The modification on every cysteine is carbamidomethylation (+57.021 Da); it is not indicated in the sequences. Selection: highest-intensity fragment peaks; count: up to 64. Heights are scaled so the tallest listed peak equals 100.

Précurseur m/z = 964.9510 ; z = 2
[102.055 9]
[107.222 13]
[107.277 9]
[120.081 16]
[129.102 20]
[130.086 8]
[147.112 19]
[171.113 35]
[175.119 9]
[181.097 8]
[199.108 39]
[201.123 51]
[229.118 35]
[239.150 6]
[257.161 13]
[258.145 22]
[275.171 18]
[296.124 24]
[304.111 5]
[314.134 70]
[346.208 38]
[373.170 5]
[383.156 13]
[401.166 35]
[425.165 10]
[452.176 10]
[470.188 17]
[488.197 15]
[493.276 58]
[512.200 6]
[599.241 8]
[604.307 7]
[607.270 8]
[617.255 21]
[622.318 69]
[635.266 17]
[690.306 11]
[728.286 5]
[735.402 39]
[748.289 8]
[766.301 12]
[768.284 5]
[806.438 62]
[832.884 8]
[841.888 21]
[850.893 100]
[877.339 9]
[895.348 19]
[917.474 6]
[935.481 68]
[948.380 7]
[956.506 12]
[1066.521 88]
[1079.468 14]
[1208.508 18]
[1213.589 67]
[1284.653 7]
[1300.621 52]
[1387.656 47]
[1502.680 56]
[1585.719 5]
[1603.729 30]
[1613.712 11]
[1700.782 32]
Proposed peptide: VEPTDSSFMEAIEFAQK
Certainty: secure, 99%
Mods: none | Molecular formula: C85H129N19O30S | Backbone bonds with an ion: 15 of 16 | Taxon: Homo sapiens | Observed mass: 1927.887 Da
Explained peaks:
ion	m/z
E immonium	102.055
F immonium	120.081
y1-H2O	129.102
y1-NH3	130.086
y1	147.112
int. PT-CO	171.113
int. PT-H2O	181.097
int. PT	199.108
a2	201.123
b2	229.118
y2-H2O	257.161
y2-NH3	258.145
y2	275.171
int. PTD-H2O	296.124
int. TDS	304.111
int. PTD	314.134
y3	346.208
int. PTDS	401.166
int. PTDSS	488.197
y4	493.276
y5-H2O	604.307
y5	622.318
int. PTDSSF	635.266
y6	735.402
y7	806.438
y15-H2O++	841.888
y15++	850.893
y8-H2O	917.474
y8	935.481
y9	1066.521
y10	1213.589
y11	1300.621
y12	1387.656
y13	1502.680
y14-H2O	1585.719
y14	1603.729
y15	1700.782

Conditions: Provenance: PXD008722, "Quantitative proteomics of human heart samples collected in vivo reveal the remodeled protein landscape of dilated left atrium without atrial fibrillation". The sample was prepared from Homo sapiens. Experimental condition: material: right atrium biopsy; clinical group: mitral valve regurgitation; fraction: 9. The peptides result from digestion with trypsin. These are HCD spectra acquired on Q Exactive.